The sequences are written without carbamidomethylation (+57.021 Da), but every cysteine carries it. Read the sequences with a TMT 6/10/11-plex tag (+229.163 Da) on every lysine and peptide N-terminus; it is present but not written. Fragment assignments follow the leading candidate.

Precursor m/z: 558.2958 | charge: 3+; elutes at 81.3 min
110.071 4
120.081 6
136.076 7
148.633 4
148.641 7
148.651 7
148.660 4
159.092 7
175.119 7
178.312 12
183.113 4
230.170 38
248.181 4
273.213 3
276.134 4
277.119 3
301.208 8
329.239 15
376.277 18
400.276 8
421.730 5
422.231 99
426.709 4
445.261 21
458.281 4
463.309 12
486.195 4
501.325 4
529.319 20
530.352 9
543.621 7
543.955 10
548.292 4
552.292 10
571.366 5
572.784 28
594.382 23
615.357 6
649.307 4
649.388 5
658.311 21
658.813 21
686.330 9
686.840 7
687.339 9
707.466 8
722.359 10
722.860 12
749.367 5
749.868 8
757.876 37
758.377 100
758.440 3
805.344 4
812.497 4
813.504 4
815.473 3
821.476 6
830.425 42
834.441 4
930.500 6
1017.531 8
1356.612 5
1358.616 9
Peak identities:
159.09 Imm-W
230.17 cleaved tag
273.21 a1
301.21 b1
376.28 y1
400.28 b2
463.31 y2
501.33 a3
529.32 b3
552.29 prec-H2O³⁺
572.78 y7²⁺
649.39 y3
686.84 y9²⁺
687.34 y9²⁺ iso1
821.48 y5
Possible identities:
1) AVEWDATWSK, carrying a sodium ion in place of a proton (+21.982 Da) at an undetermined site (prob. 90%)
Observed mass: 1671.866 Da

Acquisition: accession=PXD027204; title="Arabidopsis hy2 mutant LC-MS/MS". The sample was prepared from Arabidopsis thaliana. Proteins were digested with trypsin. Spectra were acquired by HCD fragmentation; the instrument was Orbitrap Fusion Lumos.